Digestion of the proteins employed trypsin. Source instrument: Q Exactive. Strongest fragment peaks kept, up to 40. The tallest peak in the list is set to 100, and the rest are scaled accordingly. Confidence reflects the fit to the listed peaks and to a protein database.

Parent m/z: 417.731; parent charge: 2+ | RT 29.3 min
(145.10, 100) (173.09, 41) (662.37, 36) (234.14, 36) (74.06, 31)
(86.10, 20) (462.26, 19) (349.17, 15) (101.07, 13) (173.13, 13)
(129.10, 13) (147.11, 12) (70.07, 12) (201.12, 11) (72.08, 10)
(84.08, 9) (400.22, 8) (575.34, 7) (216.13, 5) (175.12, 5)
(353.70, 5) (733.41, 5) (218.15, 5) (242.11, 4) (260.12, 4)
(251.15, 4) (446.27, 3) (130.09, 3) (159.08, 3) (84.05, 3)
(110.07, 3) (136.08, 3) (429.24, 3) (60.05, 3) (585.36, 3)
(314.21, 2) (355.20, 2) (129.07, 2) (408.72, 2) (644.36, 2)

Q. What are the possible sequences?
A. TASILDSK, probability 0.99

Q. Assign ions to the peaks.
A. 60.05 immonium S; 74.06 a(1); 84.08 immonium K-NH3; 86.10 immonium L/I; 129.10 y(1)-H2O; 130.09 y(1)-NH3; 145.10 a(2); 147.11 y(1); 159.08 internal-AS; 173.09 b(2); 173.13 internal-SI-CO; 201.12 internal-SI; 216.13 y(2)-H2O; 234.14 y(2); 242.11 b(3)-H2O; 260.12 b(3); 314.21 internal-SIL; 349.17 y(3); 355.20 b(4)-H2O; 408.72 precursor-H2O++; 429.24 internal-SILD; 462.26 y(4); 575.34 y(5); 644.36 y(6)-H2O; 662.37 y(6); 733.41 y(7)